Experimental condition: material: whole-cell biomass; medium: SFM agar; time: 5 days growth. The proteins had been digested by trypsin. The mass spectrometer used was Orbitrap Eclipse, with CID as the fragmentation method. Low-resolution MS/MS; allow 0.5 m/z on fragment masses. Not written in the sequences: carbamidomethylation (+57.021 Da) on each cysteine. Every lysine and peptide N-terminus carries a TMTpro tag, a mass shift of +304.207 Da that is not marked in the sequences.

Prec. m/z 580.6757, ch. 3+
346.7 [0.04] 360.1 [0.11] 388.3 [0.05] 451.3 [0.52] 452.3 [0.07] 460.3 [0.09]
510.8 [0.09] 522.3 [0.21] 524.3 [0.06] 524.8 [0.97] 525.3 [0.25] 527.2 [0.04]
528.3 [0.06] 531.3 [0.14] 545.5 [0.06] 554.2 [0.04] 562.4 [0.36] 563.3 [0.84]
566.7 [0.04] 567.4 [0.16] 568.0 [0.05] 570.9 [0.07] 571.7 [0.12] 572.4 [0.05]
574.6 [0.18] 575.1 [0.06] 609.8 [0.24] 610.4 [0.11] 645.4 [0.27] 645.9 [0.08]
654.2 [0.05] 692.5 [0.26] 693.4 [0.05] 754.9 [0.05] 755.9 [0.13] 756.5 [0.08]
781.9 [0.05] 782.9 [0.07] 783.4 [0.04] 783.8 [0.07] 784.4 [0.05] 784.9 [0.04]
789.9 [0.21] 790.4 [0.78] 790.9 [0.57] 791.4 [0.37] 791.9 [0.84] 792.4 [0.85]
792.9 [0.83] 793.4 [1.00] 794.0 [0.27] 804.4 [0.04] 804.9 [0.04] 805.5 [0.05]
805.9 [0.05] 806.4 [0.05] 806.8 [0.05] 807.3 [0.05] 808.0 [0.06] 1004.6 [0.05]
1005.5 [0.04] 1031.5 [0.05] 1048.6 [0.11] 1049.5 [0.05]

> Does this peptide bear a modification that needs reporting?
Nope.

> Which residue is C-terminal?
That is lysine (K).

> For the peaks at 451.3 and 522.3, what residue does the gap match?
The gap is 71.0, which matches alanine (A), residue mass 71.0.

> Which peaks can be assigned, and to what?
451.3,y1
522.3,y2
692.5,y4
360.1,b3^2+
460.3,b5^2+
1048.6,b6
524.8,b6^2+
609.8,b8^2+
645.4,b9^2+
562.4,a2
574.6,precursor-H2O^3+
452.3,y1 isotope
693.4,y4 isotope
1049.5,b6 isotope

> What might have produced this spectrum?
{"REELSELGAK": "almost certain"}

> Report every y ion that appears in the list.
y1, y2 and y4.

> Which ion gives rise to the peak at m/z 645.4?
m/z 645.4 = b9^2+; the first 9 residues (REELSELGA), charge 2+.

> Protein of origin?
RNA-binding protein Jag (KY5_4059c, A0A291QC59), residues 110 to 119.

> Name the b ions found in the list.
b3, b5, b6, b8 and b9.